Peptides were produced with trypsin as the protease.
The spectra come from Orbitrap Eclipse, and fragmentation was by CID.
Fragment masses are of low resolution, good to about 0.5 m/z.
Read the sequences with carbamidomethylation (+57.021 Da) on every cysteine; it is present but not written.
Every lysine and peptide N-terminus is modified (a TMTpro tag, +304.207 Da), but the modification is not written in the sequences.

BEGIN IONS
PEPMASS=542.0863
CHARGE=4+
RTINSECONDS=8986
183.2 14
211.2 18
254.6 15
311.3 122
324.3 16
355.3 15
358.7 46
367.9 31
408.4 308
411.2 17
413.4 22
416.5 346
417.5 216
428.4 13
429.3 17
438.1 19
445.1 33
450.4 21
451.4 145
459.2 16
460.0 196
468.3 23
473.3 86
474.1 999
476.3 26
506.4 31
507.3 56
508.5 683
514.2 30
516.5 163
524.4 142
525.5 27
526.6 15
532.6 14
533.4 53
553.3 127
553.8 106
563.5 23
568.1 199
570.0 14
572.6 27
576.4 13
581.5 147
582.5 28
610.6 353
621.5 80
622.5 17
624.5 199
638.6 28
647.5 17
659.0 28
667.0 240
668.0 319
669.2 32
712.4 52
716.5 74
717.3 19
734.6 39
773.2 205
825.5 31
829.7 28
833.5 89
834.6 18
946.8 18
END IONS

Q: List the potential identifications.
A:
1) SALASVIMGLSPILGK, 99%

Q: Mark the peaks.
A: {"451.4": "y1", "508.5": "y2", "621.5": "y3", "311.3": "y3^2", "416.5": "y5^2", "460.0": "y6^2", "516.5": "y7^2", "610.6": "y9^2", "667.0": "y10^2", "833.5": "b6", "474.1": "b7^2", "568.1": "b9^2", "624.5": "b10^2", "668.0": "b11^2", "773.2": "b13^2", "829.7": "b14^2", "622.5": "y3 iso1", "834.6": "b6 iso1"}